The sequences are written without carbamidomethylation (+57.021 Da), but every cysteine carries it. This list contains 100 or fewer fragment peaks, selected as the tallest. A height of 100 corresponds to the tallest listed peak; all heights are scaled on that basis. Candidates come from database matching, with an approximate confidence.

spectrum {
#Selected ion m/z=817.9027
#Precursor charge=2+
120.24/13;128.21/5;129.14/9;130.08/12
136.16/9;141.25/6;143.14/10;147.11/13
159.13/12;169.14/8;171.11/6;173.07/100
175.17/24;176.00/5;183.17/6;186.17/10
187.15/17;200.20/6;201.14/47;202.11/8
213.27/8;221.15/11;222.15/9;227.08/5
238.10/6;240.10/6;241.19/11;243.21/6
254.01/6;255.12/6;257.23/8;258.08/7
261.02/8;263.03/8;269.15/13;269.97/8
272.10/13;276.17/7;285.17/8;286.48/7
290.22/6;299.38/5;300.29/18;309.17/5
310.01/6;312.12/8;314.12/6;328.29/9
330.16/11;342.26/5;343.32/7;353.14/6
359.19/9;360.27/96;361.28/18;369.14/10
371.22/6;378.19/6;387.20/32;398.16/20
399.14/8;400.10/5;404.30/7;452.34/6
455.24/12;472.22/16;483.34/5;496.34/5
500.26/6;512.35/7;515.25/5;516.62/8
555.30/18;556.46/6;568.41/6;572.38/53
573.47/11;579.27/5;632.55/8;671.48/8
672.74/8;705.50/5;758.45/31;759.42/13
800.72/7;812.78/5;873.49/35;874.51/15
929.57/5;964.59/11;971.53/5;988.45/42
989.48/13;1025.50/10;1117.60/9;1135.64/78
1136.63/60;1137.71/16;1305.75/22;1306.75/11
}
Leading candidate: SLEGIFDDSVPDGKR
ID confidence: firm, 99%
Mods: none
Precursor mass error: -2.4 ppm
Backbone bonds with an ion: 11 of 14
Source protein: TIAM Rac1 associated GEF 1 (Tiam1, A0ABK0LCY7)
Taxon: Rattus norvegicus
Residues the ladder does not order: S1-L2, P11-D12, G13-K14
Assigned peaks: a2 at 173.07 | y3 at 360.27 | y10 at 1135.64 | y10 M+1 at 1136.63 | y5 at 572.38 | b2 at 201.14 | y9 at 988.45 | y8 at 873.49 | b4 at 387.20 | y7 at 758.45 | y1 at 175.17 | y12 at 1305.75 | y5-NH3 at 555.30 | y3 M+1 at 361.28 | a5 at 472.22 | y8 M+1 at 874.51 | y9 M+1 at 989.48 | imm(F) at 120.24 | y7 M+1 at 759.42 | y12 M+1 at 1306.75 | y5 M+1 at 573.47 | b3 at 330.16 | b9 at 964.59 | b4-H2O at 369.14 | y10-H2O at 1117.60 | a4 at 359.19 | y2-H2O at 285.17 | y6 at 671.48 | b3-H2O at 312.12 | y3-NH3 at 343.32 | b2-H2O at 183.17 | y5-NH3 M+1 at 556.46 | b5 at 500.26 | y10++ at 568.41 | y9-NH3 at 971.53 | y3-H2O at 342.26

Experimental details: The sample originates from Rattus norvegicus. Conditions of this sample: material: cortical neuron lysate; time: 7 days in vitro; extract: GST-14-3-3 epsilon pull-down. Protease used: trypsin. The spectra were recorded on Orbitrap Fusion. The fragment scans are low resolution (about ±0.5 m/z).